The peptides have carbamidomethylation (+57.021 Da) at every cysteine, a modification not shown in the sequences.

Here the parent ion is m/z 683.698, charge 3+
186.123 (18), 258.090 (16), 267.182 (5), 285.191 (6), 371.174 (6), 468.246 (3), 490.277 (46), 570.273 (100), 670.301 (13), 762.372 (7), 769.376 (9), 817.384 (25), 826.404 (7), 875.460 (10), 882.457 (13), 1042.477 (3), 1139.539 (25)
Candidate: GKVIGNFSSLTKPDDPAFR
Reliability: 90%
Formula: C92H145N25O28
Calculated monoisotopic mass: 2048.0691 Da
Bonds covered: 5 of 18
From protein: Glutathione peroxidase (PP_1686, Q88M88)
Species: Pseudomonas putida
Observed mass: 2048.072 Da
Assigned peaks: {"186.123": "b2", "267.182": "b3-H2O", "285.191": "b3", "490.277": "y4", "817.384": "y7", "826.404": "y15(2+)"}

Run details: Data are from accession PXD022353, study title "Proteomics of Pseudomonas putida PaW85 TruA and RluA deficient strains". Taxon: Pseudomonas putida KT2440. The sample: strain: PaW85 (KT2440 isogenic); material: whole cells; genotype: truA deletion; medium: M9 glucose + casamino acids; time: mid-log phase. The protease here was trypsin. The mass spectrometer used for acquisition was LTQ Orbitrap XL.